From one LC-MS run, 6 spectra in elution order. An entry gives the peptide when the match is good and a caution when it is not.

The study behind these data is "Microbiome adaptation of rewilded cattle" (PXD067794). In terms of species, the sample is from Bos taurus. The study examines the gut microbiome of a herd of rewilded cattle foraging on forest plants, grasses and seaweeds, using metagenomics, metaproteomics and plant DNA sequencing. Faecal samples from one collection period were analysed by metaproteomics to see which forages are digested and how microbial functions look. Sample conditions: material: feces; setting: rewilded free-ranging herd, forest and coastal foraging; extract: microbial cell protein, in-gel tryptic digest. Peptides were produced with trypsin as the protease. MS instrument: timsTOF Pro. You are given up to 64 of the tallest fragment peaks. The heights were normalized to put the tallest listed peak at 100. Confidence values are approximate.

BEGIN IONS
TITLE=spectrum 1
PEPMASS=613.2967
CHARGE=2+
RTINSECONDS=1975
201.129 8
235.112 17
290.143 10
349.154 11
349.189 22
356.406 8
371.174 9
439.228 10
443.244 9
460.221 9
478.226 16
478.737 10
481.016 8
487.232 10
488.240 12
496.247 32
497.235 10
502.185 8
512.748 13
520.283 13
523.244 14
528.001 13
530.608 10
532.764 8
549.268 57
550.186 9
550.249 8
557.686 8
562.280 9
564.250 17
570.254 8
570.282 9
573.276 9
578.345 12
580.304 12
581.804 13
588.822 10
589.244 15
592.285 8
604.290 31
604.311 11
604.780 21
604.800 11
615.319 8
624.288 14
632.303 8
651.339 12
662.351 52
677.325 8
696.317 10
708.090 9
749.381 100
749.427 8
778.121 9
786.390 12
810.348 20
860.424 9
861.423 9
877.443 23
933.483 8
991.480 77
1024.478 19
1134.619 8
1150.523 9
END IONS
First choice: SFNQSLAEW[Oxidation]K
Match confidence: 75%
Competing matches: none of these 25%
Annotated peaks: b2 at 235.112 | b3 at 349.154 | y2 at 349.189 | y7++ at 439.228 | y3-H2O at 460.221 | y3 at 478.226 | y8-H2O++ at 487.232 | y8++ at 496.247 | y4 at 549.268 | b5 at 564.250 | precursor-H2O++ at 604.290 | precursor-NH3++ at 604.780 | y5 at 662.351 | b6 at 677.325 | y6 at 749.381 | y7-NH3 at 860.424 | y7-NH3 isotope at 861.423 | y7 at 877.443 | y8 at 991.480

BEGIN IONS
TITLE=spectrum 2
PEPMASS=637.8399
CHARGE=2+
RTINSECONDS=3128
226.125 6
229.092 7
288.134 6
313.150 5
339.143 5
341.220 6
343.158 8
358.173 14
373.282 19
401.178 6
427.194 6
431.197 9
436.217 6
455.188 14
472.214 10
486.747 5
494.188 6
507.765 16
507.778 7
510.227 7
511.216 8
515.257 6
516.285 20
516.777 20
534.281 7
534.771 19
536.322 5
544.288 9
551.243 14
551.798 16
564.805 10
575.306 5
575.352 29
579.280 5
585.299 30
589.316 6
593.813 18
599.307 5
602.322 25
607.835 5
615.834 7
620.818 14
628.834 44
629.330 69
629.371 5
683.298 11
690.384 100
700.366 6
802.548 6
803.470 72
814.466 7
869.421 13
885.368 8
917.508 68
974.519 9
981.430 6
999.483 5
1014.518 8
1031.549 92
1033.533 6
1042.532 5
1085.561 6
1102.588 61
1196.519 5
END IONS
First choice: ATANNLDW[Oxidation]LLK
Match confidence: 75%
Competing matches: none of these 25%
Annotated peaks: int(NN) at 229.092 | b4 at 358.173 | y3 at 373.282 | int(TANN) at 401.178 | b5-NH3 at 455.188 | b5 at 472.214 | y8-NH3++ at 507.765 | y8++ at 516.285 | y9++ at 551.798 | y4 at 575.352 | b6 at 585.299 | y10-NH3++ at 593.813 | y10++ at 602.322 | precursor-H2O++ at 628.834 | precursor-NH3++ at 629.330 | b7-NH3 at 683.298 | y5 at 690.384 | y6 at 803.470 | b8-NH3 at 885.368 | y7 at 917.508 | y8-NH3 at 1014.518 | y8 at 1031.549 | y9-NH3 at 1085.561 | y9 at 1102.588

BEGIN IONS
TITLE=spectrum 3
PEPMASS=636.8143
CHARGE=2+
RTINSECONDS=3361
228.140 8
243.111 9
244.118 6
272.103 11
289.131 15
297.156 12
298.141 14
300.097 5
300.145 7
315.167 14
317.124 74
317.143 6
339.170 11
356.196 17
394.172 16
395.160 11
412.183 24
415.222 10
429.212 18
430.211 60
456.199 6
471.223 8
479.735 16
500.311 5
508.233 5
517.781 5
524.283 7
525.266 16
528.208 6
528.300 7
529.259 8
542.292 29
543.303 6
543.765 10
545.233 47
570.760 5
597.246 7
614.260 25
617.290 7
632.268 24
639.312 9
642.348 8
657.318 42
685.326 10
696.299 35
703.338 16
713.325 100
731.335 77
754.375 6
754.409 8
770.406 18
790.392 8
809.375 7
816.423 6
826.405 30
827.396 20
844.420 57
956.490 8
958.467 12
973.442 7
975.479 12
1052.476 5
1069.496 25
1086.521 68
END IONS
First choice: NW[Oxidation]IDSVINQPA
Match confidence: 75%
Competing matches: none of these 25%
Annotated peaks: int(NQ) at 243.111 | a2 at 289.131 | y3-H2O at 297.156 | y3-NH3 at 298.141 | b2-NH3 at 300.097 | y3 at 315.167 | b2 at 317.124 | y4-NH3 at 412.183 | int(IDSV) at 415.222 | y4 at 429.212 | b3 at 430.211 | y5-NH3 at 525.266 | b4-NH3 at 528.208 | y5 at 542.292 | b4 at 545.233 | b5-H2O at 614.260 | b5 at 632.268 | a6 at 703.338 | b6-H2O at 713.325 | b6 at 731.335 | a7 at 816.423 | b7-H2O at 826.405 | b7-NH3 at 827.396 | b7 at 844.420 | b8 at 958.467 | b9-NH3 at 1069.496 | b9 at 1086.521

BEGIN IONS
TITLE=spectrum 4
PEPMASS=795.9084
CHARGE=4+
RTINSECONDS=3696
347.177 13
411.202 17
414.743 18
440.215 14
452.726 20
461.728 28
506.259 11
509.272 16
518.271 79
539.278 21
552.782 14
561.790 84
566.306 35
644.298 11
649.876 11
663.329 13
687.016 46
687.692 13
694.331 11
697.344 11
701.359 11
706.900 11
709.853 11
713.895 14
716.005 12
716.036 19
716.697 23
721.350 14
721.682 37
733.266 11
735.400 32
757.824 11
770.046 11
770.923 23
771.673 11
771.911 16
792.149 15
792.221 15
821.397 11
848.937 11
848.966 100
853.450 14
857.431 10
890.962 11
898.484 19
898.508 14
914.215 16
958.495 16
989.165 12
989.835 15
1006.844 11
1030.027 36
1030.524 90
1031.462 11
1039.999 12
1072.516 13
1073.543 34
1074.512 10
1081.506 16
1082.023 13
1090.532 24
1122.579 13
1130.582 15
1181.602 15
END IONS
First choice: not identified

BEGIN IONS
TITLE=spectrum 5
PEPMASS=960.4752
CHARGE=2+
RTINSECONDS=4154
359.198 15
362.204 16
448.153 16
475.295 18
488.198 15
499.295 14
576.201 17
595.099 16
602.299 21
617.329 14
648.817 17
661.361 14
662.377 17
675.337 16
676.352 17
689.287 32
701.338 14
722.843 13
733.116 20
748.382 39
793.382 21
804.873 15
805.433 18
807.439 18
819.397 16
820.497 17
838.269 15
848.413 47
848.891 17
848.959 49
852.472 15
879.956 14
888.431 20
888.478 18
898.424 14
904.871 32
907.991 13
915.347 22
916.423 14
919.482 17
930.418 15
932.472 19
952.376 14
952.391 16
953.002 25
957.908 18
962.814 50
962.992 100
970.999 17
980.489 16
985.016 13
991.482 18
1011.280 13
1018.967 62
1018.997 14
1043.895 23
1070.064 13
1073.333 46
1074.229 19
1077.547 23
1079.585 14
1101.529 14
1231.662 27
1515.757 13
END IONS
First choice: NM[Oxidation]ADQIIQEISGQ[Deamidated]IQSK
Match confidence: 80%
Competing matches: none of these 20%
Annotated peaks: y3 at 362.204 | b4 at 448.153 | y4 at 475.295 | b5 at 576.201 | y6 at 661.361 | b6 at 689.287 | y7 at 748.382 | b8 at 930.418 | y10-NH3 at 1101.529 | y11 at 1231.662

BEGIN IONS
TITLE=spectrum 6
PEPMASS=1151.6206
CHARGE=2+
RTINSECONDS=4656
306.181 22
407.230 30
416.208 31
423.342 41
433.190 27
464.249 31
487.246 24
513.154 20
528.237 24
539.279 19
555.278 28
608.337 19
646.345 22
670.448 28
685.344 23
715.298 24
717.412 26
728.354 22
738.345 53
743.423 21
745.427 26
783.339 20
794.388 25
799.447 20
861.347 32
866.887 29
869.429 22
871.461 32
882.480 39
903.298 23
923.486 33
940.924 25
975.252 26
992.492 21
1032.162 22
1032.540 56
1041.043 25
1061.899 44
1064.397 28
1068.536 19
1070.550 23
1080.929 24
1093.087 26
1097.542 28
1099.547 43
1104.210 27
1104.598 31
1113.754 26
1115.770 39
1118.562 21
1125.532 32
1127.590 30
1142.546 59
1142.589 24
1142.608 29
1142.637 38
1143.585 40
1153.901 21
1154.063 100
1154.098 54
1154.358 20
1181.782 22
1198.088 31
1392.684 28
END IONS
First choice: LQ[Deamidated]GGLSQLSFPLSVEPALGPYK
Match confidence: 55%
Competing matches: none of these 45%
Annotated peaks: y3 at 407.230 | y4 at 464.249 | b6-H2O at 539.279 | y7 at 745.427 | b10 at 1032.540 | precursor-H2O++ at 1142.608